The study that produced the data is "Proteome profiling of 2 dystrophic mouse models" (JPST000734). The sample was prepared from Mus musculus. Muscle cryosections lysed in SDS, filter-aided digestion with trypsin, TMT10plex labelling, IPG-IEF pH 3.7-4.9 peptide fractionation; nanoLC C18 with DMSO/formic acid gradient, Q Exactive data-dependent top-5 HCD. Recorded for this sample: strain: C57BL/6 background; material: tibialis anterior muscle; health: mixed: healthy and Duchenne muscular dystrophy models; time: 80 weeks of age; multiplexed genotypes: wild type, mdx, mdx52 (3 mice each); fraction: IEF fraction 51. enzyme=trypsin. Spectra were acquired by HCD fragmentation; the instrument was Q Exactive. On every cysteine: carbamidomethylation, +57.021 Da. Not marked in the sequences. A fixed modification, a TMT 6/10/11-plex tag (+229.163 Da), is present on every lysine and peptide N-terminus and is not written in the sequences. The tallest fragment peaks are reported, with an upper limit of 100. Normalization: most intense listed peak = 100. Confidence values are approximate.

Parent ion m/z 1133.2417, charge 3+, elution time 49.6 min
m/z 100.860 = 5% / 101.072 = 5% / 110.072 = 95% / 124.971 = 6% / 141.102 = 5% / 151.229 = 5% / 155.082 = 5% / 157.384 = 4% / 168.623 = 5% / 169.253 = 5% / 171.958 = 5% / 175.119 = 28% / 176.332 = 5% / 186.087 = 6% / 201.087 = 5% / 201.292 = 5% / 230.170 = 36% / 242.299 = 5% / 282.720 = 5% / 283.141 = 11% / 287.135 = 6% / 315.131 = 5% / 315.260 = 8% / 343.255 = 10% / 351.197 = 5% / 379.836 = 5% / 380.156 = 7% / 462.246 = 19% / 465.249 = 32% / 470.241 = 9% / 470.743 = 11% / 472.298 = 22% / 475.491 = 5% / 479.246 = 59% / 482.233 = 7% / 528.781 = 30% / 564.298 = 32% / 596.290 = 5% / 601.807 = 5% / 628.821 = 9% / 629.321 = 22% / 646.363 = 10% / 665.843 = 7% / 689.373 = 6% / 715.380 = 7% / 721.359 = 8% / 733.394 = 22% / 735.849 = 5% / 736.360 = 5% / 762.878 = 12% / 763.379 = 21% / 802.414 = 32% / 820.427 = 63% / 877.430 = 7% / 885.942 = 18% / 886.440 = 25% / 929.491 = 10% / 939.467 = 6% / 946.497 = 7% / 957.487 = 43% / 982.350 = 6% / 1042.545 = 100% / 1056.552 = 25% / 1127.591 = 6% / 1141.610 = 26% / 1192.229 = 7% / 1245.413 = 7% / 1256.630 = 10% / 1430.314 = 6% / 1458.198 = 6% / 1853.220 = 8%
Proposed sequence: IESSSSHVAEGQTLDLNCVVPGQAQVTWR
Probability: 99%
Theoretical neutral mass: 3396.6935 Da
Precursor error: +2.9 ppm
Bonds covered: 16 of 28
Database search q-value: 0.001
Protein: Basement membrane-specific heparan sulfate proteoglycan core protein (Hspg2, E9PZ16)
Protein positions: 2155-2183
Observed mass: 3396.703 Da
Order not fixed by the main ion series: G11-Q12, T13-D15, L16-V19, P21-A24, Q25-V26, T27-W28
Peak labels: {"immonium Q": 101.07, "immonium H": 110.07, "internal PG": 155.08, "y1": 175.12, "internal GQ": 186.09, "internal AE": 201.09, "intact tag": 230.17, "internal PGQ": 283.14, "internal GQT": 287.14, "internal EGQ": 315.13, "a1": 315.26, "b1": 343.26, "y3": 462.25, "b7-18(2+)": 470.24, "b7-18(2+) M+1": 470.74, "b2": 472.30, "b7(2+)": 479.25, "internal PGQAQ": 482.23, "b8(2+)": 528.78, "b9(2+)": 564.30, "b10(2+)": 628.82, "b4": 646.36, "y5": 689.37, "b5-18": 715.38, "b12(2+)": 721.36, "b5": 733.39, "b13-18(2+)": 762.88, "b13-18(2+) M+1": 763.38, "b6-18": 802.41, "b6": 820.43, "b15-17(2+)": 877.43, "b15(2+)": 885.94, "b15(2+) M+1": 886.44, "a7": 929.49, "b7-18": 939.47, "b7": 957.49, "y9": 1042.55, "b8": 1056.55, "b9": 1127.59, "y10": 1141.61, "b10": 1256.63}